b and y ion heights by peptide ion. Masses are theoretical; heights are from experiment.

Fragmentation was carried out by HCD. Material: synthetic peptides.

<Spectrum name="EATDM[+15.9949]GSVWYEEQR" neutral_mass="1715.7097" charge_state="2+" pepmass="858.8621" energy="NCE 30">
<mz_values>175.119 201.087 302.135 303.178 417.162 432.220 561.263 564.197 724.326 807.319 910.405 1009.474 1096.506 1153.527 1300.563 1415.590 1516.637</mz_values>
<intensity_values>110 70 20 220 40 200 300 30 589 30 999 410 190 500 70 50 20</intensity_values>
<assignment>"y1" "b2" "b3" "y2" "b4" "y3" "y4" "b5" "y5" "b8" "y6" "y7" "y8" "y9" "y10" "y11" "y12"</assignment>
</Spectrum>

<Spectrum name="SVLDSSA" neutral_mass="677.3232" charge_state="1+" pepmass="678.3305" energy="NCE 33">
<mz_values>177.087 187.108 264.119 300.192 379.146 415.219 492.230 502.251</mz_values>
<intensity_values>230 999 160 200 50 210 90 50</intensity_values>
<assignment>"y2" "b2" "y3" "b3" "y4" "b4" "y5" "b5"</assignment>
</Spectrum>

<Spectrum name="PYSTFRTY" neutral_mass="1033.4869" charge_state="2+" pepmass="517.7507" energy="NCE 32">
<mz_values>261.123 283.129 348.155 439.230 586.298 687.346 774.378 937.441</mz_values>
<intensity_values>130 10 30 20 70 120 999 639</intensity_values>
<assignment>"b2" "y2" "b3" "y3" "y4" "y5" "y6" "y7"</assignment>
</Spectrum>

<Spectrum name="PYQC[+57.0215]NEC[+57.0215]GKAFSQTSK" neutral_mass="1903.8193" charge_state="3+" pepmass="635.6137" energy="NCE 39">
<mz_values>147.113 234.145 261.123 335.193 389.182 463.251 549.213 550.283 557.271 663.255 678.814 697.352 758.830 768.389 792.298 896.484 904.391 953.505 1113.536 1242.578 1356.621 1516.652</mz_values>
<intensity_values>859 829 749 759 470 190 110 689 210 130 60 689 190 999 160 120 60 370 260 60 120 120</intensity_values>
<assignment>"y1" "y2" "b2" "y3" "b3" "y4" "b4" "y5" "y10^2+" "b5" "y12^2+" "y6" "y13^2+" "y7" "b6" "y8" "y15^2+" "y9" "y10" "y11" "y12" "y13"</assignment>
</Spectrum>

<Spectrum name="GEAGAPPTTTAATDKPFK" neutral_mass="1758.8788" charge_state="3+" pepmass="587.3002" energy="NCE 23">
<mz_values>187.071 258.108 315.130 386.167 391.234 519.329 639.340 687.867 723.385 751.896 787.415 1277.674</mz_values>
<intensity_values>210 90 20 80 10 20 40 999 90 310 529 20</intensity_values>
<assignment>"b2" "b3" "b4" "b5" "y3" "y4" "y12^2+" "y13^2+" "y14^2+" "y15^2+" "y16^2+" "y12"</assignment>
</Spectrum>

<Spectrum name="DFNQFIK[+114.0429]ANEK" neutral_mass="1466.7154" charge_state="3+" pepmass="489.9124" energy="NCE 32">
<mz_values>147.113 263.103 276.155 352.190 377.146 390.198 408.732 461.235 482.267 505.204 546.296 603.317 652.273 703.373 765.357 816.457 963.526 1091.584</mz_values>
<intensity_values>200 250 120 230 120 350 210 999 90 200 80 50 130 779 10 310 350 10</intensity_values>
<assignment>"y1" "b2" "y2" "y5^2+" "b3" "y3" "y6^2+" "y4" "y7^2+" "b4" "y8^2+" "y9^2+" "b5" "y5" "b6" "y6" "y7" "y8"</assignment>
</Spectrum>

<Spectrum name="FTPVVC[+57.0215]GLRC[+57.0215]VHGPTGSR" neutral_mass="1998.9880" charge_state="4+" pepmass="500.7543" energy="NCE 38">
<mz_values>175.119 249.123 259.140 262.151 319.172 356.180 420.220 445.245 486.235 517.273 519.258 552.280 561.282 574.294 584.631 620.322 648.833 711.353 728.848 778.383 810.422 827.917 874.449 970.452</mz_values>
<intensity_values>417 202 89 51 152 126 190 101 139 417 152 101 25 784 89 25 354 253 784 999 38 303 25 51</intensity_values>
<assignment>"y1" "b2" "y5^2+" "y2" "y3" "y7^2+" "y4" "b4" "y13^3+" "y5" "y14^3+" "y15^3+" "b15^3+" "y6" "y16^3+" "y11^2+" "y12^2+" "y7" "y13^2+" "y14^2+" "y8" "y15^2+" "b8" "y9"</assignment>
</Spectrum>

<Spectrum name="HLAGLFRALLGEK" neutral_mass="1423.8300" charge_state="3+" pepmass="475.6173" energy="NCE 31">
<mz_values>147.113 251.150 276.155 322.187 333.177 379.209 398.235 433.753 446.261 490.295 492.293 523.821 546.837 552.332 575.348 587.851 630.382 639.870 644.393 933.552 1046.636 1103.657</mz_values>
<intensity_values>300 609 30 50 130 30 30 40 70 130 50 10 70 130 170 999 50 190 609 30 50 20</intensity_values>
<assignment>"y1" "b2" "y2" "b3" "y3" "b4" "b7^2+" "b8^2+" "y4" "b9^2+" "b5" "y9^2+" "b10^2+" "y10^2+" "b11^2+" "y11^2+" "y6" "b12^2+" "y12^2+" "y8" "y9" "y10"</assignment>
</Spectrum>

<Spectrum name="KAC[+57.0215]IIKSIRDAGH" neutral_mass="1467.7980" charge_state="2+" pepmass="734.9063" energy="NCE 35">
<mz_values>156.077 200.139 213.098 284.135 360.170 399.162 442.241 473.254 498.783 555.263 586.338 593.342 635.340 657.372 668.347 670.859 714.433 755.379 883.474 914.549 996.559 1109.643 1185.677 1256.714 1269.673 1340.710</mz_values>
<intensity_values>999 70 140 100 220 60 50 300 120 120 190 30 390 60 140 270 80 639 879 20 789 250 70 30 130 100</intensity_values>
<assignment>"y1" "b2" "y2" "y3" "b3" "y4" "y8^2+" "b4" "y9^2+" "y5" "b5" "b10^2+" "y11^2+" "b12^2+" "y6" "y12^2+" "b6" "y7" "y8" "b8" "y9" "y10" "b10" "b11" "y11" "y12"</assignment>
</Spectrum>

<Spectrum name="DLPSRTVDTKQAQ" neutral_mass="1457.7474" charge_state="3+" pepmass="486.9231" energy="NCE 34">
<mz_values>147.076 218.114 229.118 346.172 474.267 523.783 567.299 575.315 615.826 690.342 789.410</mz_values>
<intensity_values>220 160 170 60 40 20 210 120 999 50 10</intensity_values>
<assignment>"y1" "y2" "b2" "y3" "y4" "y9^2+" "y10^2+" "y5" "y11^2+" "y6" "y7"</assignment>
</Spectrum>

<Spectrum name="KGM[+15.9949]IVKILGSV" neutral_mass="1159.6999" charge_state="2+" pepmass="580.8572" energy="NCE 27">
<mz_values>118.086 186.124 205.118 262.140 333.159 375.224 393.749 446.243 450.291 478.802 488.308 522.318 545.312 616.403 673.407 715.471 786.491 828.555 899.575 956.596 1032.612</mz_values>
<intensity_values>358 179 775 447 194 492 552 298 955 433 283 760 909 611 596 552 820 298 686 224 999</intensity_values>
<assignment>"y1" "b2" "y2" "y3" "b3" "y4" "b7^2+" "b4" "b8^2+" "b9^2+" "y5" "b10^2+" "b5" "y6" "b6" "y7" "b7" "y8" "b8" "b9" "y10"</assignment>
</Spectrum>

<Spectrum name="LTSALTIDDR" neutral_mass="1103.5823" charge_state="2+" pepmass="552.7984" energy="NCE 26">
<mz_values>175.119 215.139 290.146 302.171 366.698 373.208 405.173 445.733 486.292 496.256 518.257 587.340 619.305 732.389 803.426 890.458 991.505</mz_values>
<intensity_values>100 999 260 50 90 290 160 70 100 70 230 20 639 320 150 749 130</intensity_values>
<assignment>"y1" "b2" "y2" "b3" "y6^2+" "b4" "y3" "y8^2+" "b5" "y9^2+" "y4" "b6" "y5" "y6" "y7" "y8" "y9"</assignment>
</Spectrum>

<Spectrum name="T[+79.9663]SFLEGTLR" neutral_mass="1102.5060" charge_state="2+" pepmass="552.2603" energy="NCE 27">
<mz_values>175.119 269.053 288.203 344.703 389.251 416.122 418.237 446.272 461.753 575.315 688.399 835.467 922.499</mz_values>
<intensity_values>60 20 20 20 30 110 100 470 20 539 999 180 220</intensity_values>
<assignment>"y1" "b2" "y2" "y6^2+" "y3" "b3" "y7^2+" "y4" "y8^2+" "y5" "y6" "y7" "y8"</assignment>
</Spectrum>